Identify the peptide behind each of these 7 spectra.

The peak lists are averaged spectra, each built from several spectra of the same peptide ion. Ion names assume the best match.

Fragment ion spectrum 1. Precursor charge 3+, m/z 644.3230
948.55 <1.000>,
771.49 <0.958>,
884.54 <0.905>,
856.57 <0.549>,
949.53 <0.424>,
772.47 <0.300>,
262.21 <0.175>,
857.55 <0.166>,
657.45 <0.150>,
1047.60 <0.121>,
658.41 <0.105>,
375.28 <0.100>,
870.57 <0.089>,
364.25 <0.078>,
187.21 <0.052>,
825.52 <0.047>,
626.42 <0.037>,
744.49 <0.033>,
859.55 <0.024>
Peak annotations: 262.21 y2; 948.55 y8; 1047.60 y9; 657.45 b5; 771.49 b6; 884.54 b7; 626.42 y5-NH3; 856.57 a7; 949.53 y8 iso1
Peptide call: LEREENLVSAFSFFDK
Probability: 0.90
Backbone bonds with an ion: 5 of 15

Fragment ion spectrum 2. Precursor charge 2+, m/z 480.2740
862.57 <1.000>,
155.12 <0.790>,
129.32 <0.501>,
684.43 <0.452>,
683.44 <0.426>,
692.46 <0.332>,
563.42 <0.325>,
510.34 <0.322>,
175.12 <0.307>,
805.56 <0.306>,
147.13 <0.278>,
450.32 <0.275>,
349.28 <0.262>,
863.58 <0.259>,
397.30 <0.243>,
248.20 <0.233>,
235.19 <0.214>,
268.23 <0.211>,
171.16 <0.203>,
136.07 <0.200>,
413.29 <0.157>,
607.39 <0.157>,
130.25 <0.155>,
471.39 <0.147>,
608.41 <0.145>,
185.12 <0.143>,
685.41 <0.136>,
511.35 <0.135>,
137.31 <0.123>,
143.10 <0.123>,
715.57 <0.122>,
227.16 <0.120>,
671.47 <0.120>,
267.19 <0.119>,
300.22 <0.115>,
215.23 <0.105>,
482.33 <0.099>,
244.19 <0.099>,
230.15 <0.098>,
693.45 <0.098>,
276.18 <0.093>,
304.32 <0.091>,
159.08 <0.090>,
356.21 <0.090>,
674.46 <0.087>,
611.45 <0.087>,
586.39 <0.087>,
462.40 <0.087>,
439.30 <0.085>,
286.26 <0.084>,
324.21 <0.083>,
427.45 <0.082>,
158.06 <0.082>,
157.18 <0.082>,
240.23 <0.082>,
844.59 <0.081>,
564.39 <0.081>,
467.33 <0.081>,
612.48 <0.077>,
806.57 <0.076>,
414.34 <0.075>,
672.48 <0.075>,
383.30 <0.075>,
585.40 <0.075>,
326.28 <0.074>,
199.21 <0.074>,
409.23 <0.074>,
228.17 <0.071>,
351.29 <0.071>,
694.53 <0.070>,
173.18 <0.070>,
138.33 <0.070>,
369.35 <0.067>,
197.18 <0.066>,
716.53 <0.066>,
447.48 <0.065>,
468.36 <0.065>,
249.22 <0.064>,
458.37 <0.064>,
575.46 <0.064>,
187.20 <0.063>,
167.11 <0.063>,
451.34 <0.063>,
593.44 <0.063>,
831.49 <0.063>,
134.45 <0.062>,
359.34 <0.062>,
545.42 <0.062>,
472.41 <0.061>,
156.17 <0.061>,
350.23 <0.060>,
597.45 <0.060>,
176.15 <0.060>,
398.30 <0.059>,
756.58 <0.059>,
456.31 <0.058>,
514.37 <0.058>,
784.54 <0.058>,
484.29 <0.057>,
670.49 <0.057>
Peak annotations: 147.13 y1; 248.20 y2; 349.28 y3; 450.32 y4; 563.42 y5; 692.46 y6; 805.56 y7; 862.57 y8; 155.12 b2; 268.23 b3; 397.30 b4; 510.34 b5; 611.45 b6; 545.42 y5-H2O; 674.46 y6-H2O; 844.59 y8-H2O; 593.44 b6-H2O; 240.23 a3; 471.39 p-H2O(2+); 350.23 y3 iso1; 398.30 b4 iso1; 451.34 y4 iso1; 511.35 b5 iso1; 564.39 y5 iso1; 693.45 y6 iso1; 806.57 y7 iso1; 863.58 y8 iso1
Peptide call: PGLELTTTK
Probability: 0.99
Backbone bonds with an ion: 8 of 8

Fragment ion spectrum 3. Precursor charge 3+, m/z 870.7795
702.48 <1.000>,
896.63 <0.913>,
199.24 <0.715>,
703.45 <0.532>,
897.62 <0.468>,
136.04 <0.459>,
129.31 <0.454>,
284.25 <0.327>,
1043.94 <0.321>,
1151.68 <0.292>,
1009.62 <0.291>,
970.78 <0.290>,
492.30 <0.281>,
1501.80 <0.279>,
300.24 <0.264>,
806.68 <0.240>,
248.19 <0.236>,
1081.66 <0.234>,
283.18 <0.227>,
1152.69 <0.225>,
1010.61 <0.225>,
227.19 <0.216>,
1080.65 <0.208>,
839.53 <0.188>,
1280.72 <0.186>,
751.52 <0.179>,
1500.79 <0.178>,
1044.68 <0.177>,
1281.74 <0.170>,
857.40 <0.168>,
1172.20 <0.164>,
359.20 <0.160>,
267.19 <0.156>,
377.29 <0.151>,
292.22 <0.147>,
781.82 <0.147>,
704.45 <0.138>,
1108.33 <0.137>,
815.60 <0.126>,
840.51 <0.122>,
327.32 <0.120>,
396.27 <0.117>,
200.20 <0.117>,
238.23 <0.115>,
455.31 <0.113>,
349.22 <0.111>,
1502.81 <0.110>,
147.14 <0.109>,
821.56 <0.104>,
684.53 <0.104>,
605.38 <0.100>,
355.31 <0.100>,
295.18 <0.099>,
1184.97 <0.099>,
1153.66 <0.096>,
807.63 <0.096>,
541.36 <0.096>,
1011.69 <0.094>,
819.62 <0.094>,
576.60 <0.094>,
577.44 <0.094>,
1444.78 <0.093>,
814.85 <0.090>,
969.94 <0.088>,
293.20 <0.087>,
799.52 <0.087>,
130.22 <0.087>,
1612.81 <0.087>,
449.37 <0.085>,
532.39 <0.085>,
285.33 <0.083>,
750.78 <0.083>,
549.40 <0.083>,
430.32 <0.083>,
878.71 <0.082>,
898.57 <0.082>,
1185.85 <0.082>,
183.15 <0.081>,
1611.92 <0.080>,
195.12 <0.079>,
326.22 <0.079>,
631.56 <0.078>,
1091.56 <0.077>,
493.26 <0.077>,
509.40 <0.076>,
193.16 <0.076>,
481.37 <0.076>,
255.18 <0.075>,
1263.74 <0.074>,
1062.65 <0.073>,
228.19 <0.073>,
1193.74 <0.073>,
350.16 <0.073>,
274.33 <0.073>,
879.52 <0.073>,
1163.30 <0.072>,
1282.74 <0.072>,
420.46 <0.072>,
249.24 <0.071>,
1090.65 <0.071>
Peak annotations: 147.14 y1; 248.19 y2; 377.29 y3; 492.30 y4; 605.38 y5; 702.48 y6; 839.53 y7; 420.46 y7(2+); 1009.62 y9; 1080.65 y10; 1151.68 y11; 576.60 y11(2+); 1280.72 y12; 1500.79 y14; 814.85 y15(2+); 969.94 y17(2+); 1043.94 y18(2+); 227.19 b2; 284.25 b3; 355.31 b4; 819.62 b7; 129.31 y1-H2O; 1062.65 y10-H2O; 1263.74 y12-NH3; 199.24 a2; 327.32 a4; 896.63 y16(2+) or y8; 136.04 Imm-Y; 493.26 y4 iso1; 703.45 y6 iso1; 840.51 y7 iso1; 1010.61 y9 iso1; 1152.69 y11 iso1; 1281.74 y12 iso1
Peptide call: LIGAK[Acetyl]FFYQGYEAALGHPIDETK
Probability: 0.99
Backbone bonds with an ion: 19 of 22

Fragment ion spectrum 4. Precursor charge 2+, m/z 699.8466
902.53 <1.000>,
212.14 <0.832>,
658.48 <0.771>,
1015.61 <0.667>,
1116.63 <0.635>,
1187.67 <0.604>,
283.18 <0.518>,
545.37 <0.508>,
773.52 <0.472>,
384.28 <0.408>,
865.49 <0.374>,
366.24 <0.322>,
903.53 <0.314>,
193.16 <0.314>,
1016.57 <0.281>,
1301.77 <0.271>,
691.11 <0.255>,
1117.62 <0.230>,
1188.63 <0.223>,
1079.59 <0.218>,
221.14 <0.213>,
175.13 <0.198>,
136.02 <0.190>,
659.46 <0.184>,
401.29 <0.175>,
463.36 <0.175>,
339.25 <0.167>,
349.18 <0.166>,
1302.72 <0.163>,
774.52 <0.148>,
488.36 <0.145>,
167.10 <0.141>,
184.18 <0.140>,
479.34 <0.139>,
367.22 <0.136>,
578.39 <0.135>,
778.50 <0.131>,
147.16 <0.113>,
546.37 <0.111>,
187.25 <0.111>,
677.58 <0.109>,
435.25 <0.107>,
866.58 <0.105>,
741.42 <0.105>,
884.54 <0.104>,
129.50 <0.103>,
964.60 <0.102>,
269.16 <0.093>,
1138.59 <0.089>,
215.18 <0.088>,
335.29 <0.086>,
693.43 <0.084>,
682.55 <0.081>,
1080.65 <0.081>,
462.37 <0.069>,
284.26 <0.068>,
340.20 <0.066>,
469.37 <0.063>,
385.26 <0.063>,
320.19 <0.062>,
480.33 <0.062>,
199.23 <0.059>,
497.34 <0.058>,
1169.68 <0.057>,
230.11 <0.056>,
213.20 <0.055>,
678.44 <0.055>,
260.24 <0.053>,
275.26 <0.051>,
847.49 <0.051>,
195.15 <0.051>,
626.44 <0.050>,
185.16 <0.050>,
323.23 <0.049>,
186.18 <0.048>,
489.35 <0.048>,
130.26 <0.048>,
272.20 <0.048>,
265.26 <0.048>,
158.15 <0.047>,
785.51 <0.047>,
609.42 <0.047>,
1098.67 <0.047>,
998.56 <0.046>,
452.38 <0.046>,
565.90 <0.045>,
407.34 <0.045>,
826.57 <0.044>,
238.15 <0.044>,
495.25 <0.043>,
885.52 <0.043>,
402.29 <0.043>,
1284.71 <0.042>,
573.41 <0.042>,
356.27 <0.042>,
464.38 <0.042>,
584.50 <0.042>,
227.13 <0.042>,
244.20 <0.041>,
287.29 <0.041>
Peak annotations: 175.13 y1; 401.29 y3; 488.36 y4; 545.37 y5; 658.48 y6; 773.52 y7; 902.53 y8; 1015.61 y9; 1116.63 y10; 1187.67 y11; 1301.77 y12; 212.14 b2; 283.18 b3; 384.28 b4; 497.34 b5; 626.44 b6; 741.42 b7; 158.15 y1-NH3; 287.29 y2-NH3; 884.54 y8-H2O; 1098.67 y10-H2O; 1169.68 y11-H2O; 1284.71 y12-NH3; 195.15 b2-NH3; 265.26 b3-H2O; 366.24 b4-H2O; 479.34 b5-H2O; 609.42 b6-NH3; 184.18 a2; 356.27 a4; 469.37 a5; 826.57 a8; 691.11 p-H2O(2+); 385.26 b4 iso1; 402.29 y3 iso1; 489.35 y4 iso1; 546.37 y5 iso1; 659.46 y6 iso1; 774.52 y7 iso1; 903.53 y8 iso1; 1016.57 y9 iso1; 1117.62 y10 iso1; 1188.63 y11 iso1; 1302.72 y12 iso1
Peptide call: PNATIEDIGSPER
Probability: 0.99
Backbone bonds with an ion: 11 of 12

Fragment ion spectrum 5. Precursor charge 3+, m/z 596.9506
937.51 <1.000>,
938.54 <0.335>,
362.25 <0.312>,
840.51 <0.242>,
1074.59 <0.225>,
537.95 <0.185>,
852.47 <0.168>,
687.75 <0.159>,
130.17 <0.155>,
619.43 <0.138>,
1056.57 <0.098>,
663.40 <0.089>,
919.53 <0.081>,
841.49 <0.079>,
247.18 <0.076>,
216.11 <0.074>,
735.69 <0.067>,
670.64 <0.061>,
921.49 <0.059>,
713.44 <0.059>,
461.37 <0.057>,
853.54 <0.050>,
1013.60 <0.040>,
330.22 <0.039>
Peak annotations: 362.25 y3; 840.51 y7; 937.51 y8; 1074.59 y9; 537.95 y9(2+); 687.75 y11(2+); 852.47 b6; 130.17 y1-NH3; 919.53 y8-H2O; 1056.57 y9-H2O; 921.49 a7; 841.49 y7 iso1; 853.54 b6 iso1; 938.54 y8 iso1
Peptide call: [Acetyl]-MQLYHHPYSLDSQK
Probability: 0.90
Backbone bonds with an ion: 5 of 13

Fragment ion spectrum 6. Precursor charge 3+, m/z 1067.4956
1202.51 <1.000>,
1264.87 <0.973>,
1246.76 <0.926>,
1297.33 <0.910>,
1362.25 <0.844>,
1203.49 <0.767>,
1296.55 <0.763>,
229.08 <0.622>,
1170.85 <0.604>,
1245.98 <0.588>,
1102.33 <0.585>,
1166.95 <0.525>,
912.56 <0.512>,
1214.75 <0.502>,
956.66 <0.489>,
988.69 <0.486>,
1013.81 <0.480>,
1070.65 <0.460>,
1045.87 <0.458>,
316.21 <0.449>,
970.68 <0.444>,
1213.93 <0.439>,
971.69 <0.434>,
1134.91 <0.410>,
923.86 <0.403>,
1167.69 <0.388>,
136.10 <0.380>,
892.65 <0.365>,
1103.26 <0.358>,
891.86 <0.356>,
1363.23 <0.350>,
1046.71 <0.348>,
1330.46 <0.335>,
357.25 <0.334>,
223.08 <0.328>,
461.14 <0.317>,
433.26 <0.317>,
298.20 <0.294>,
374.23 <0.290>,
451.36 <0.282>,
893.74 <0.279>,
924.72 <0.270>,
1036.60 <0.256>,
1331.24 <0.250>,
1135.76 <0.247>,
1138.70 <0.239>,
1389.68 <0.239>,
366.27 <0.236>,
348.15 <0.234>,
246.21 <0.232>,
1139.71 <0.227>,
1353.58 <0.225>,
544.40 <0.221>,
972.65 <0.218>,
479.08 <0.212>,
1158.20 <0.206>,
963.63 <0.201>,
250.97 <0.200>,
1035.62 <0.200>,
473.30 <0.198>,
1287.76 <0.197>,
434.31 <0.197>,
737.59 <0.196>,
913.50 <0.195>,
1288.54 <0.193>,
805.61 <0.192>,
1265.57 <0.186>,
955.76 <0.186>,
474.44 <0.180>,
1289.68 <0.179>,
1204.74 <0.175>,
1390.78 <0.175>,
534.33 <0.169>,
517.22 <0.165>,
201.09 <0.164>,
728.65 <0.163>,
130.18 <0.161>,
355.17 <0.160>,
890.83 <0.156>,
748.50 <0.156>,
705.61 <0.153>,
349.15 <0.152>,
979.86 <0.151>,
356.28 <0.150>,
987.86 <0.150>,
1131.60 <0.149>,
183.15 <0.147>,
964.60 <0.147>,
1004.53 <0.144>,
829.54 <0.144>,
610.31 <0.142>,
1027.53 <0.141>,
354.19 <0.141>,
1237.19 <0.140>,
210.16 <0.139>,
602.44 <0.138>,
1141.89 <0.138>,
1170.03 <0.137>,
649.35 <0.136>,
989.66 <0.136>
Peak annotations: 246.21 y2; 374.23 y3; 473.30 y4; 544.40 y5; 748.50 y7; 805.61 y8; 892.65 y9; 963.63 y10; 1202.51 y13; 737.59 y15(2+); 923.86 y19(2+); 987.86 y20(2+); 1045.87 y21(2+); 1102.33 y22(2+); 1166.95 y23(2+); 1245.98 y25(2+); 1296.55 y26(2+); 229.08 b2; 316.21 b3; 479.08 b4; 610.31 b5; 298.20 b3-H2O; 461.14 b4-H2O; 201.09 a2; 136.10 Imm-Y; 964.60 y10 iso1; 1203.49 y13 iso1
Peptide call: LDSYMTSAELDEGSVERDPAAASGGM[Oxidation]AVQVK
Probability: 0.99
Backbone bonds with an ion: 20 of 30

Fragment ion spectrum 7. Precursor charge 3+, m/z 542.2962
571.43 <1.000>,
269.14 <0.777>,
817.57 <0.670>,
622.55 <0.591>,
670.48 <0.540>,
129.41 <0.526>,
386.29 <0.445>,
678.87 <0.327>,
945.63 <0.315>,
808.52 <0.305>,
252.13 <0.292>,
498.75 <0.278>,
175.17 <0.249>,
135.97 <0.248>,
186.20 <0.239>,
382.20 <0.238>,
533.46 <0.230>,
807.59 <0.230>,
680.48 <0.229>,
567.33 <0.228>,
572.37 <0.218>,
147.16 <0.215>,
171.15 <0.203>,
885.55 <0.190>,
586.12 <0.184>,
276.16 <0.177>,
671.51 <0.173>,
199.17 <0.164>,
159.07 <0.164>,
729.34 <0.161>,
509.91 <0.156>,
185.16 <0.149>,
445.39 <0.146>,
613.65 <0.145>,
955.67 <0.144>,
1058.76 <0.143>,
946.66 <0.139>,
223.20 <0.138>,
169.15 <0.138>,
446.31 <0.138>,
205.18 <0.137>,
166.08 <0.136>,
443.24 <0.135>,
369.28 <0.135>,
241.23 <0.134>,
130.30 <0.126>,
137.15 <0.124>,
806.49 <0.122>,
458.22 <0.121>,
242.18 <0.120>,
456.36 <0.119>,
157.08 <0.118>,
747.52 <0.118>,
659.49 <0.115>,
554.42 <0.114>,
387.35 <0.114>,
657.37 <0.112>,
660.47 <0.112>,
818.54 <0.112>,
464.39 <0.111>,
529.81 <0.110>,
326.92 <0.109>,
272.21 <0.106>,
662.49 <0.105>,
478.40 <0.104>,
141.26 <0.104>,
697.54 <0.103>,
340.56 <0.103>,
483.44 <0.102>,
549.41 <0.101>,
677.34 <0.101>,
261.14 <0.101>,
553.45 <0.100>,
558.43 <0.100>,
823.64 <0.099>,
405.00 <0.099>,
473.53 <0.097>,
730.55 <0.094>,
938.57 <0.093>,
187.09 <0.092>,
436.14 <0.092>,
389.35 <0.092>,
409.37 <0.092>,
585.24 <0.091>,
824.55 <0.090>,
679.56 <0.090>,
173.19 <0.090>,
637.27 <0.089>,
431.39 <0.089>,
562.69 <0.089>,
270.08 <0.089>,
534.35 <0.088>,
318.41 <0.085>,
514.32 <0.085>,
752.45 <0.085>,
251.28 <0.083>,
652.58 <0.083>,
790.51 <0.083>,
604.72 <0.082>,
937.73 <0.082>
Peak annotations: 175.17 y1; 386.29 y3; 514.32 y4; 571.43 y5; 670.48 y6; 817.57 y7; 409.37 y7(2+); 945.63 y8; 473.53 y8(2+); 1058.76 y9; 529.81 y9(2+); 622.55 y11(2+); 678.87 y12(2+); 747.52 y13(2+); 269.14 b2; 382.20 b3; 567.33 b5; 680.48 b6; 808.52 b7; 405.00 b7(2+); 478.40 b8(2+); 272.21 y2-NH3; 369.28 y3-NH3; 554.42 y5-NH3; 790.51 b7-H2O; 241.23 a2; 387.35 y3 iso1; 572.37 y5 iso1; 671.51 y6 iso1; 818.54 y7 iso1; 946.66 y8 iso1
Peptide call: MHIGQLQFVGKPNR
Probability: 0.99
Backbone bonds with an ion: 11 of 13

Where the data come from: Species sampled: Zea mays. Fragment ions were generated by HCD. MS2 resolution: low (0.5 m/z tolerance).